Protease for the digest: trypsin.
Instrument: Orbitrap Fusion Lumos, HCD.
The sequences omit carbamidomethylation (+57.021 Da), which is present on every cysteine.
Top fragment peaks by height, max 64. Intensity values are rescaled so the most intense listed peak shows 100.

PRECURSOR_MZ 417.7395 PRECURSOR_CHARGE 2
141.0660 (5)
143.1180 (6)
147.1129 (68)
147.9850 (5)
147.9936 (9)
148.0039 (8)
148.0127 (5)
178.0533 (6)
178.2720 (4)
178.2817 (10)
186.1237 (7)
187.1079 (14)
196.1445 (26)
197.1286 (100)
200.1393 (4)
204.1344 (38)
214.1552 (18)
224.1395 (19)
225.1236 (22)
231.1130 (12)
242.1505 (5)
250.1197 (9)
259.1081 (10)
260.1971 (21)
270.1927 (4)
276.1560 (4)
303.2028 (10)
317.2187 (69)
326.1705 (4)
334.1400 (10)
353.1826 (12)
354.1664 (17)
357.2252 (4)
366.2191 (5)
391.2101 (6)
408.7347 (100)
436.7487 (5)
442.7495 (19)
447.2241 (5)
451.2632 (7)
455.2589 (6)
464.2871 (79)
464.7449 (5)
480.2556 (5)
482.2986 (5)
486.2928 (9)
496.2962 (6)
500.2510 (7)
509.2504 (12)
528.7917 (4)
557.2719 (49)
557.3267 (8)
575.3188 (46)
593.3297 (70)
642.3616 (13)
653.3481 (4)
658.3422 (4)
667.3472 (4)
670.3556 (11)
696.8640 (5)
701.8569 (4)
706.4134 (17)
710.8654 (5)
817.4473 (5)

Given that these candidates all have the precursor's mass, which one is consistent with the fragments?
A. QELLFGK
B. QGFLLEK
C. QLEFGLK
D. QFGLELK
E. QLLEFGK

C

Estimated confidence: 99%
Peak identities:
147.11	y1
214.16	a2
224.14	b2-H2O
225.12	b2-NH3
242.15	b2
260.20	y2
317.22	y3
334.14	int EFG
353.18	b3-H2O
354.17	b3-NH3
408.73	prec-H2O++
447.22	int LEFG
464.29	y4
500.25	b4-H2O
557.27	b5-H2O
575.32	y5-H2O
593.33	y5
670.36	b6-H2O
706.41	y6